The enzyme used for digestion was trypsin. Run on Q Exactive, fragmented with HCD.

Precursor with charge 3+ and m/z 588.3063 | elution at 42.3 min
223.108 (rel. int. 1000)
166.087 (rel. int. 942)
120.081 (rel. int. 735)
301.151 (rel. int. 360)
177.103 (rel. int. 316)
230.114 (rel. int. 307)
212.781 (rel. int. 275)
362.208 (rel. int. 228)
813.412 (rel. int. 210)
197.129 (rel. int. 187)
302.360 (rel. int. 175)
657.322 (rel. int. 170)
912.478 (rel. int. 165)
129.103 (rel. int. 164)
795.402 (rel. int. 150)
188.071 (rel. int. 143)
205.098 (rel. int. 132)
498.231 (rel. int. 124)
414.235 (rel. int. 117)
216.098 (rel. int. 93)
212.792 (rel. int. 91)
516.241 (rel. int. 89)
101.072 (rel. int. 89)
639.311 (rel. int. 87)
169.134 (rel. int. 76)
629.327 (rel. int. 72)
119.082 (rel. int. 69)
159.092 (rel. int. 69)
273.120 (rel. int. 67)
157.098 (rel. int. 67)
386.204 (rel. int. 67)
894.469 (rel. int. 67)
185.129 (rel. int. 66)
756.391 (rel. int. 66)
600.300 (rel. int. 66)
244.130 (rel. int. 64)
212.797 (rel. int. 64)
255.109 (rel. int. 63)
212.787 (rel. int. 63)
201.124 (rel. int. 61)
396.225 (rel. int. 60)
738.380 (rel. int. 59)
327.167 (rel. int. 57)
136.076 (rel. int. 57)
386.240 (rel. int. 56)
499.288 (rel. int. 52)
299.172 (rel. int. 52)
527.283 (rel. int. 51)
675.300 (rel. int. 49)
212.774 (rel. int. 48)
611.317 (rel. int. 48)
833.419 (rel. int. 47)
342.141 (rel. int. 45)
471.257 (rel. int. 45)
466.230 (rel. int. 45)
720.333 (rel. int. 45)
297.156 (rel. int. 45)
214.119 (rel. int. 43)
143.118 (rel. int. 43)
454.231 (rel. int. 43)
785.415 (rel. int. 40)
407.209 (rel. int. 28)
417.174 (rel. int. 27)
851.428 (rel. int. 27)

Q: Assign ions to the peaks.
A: 101.07 is Q immonium | 120.08 is F immonium | 129.10 is internal GV-CO | 157.10 is internal GV | 166.09 is y1 | 185.13 is internal AL | 205.10 is y2-H2O | 214.12 is internal GVG | 216.10 is internal SQ | 223.11 is y2 | 230.11 is b2 | 244.13 is internal SGV | 255.11 is internal GSQ-H2O | 273.12 is internal GSQ | 301.15 is b3 | 386.20 is internal IGSQ | 386.24 is a4 | 396.23 is b4-H2O | 414.24 is b4 | 454.23 is b5-NH3 | 466.23 is y5 | 471.26 is b5 | 600.30 is b6 | 629.33 is a7 | 639.31 is b7-H2O | 657.32 is b7 | 720.33 is y8-H2O | 738.38 is b8-H2O | 756.39 is b8 | 785.42 is a9 | 795.40 is b9-H2O | 813.41 is b9 | 833.42 is y9-H2O | 851.43 is y9 | 894.47 is b10-H2O | 912.48 is b10

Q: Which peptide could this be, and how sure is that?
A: TQALGEGVGVIGSQSGVGF [near certain, 99%]

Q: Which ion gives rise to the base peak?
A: Peak at m/z 223.108, assigned y2: the last 2 residues (GF), charge 1+.

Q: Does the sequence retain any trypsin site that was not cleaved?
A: Count: 0.

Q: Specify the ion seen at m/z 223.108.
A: m/z 223.108 = y2; the last 2 residues (GF), charge 1+.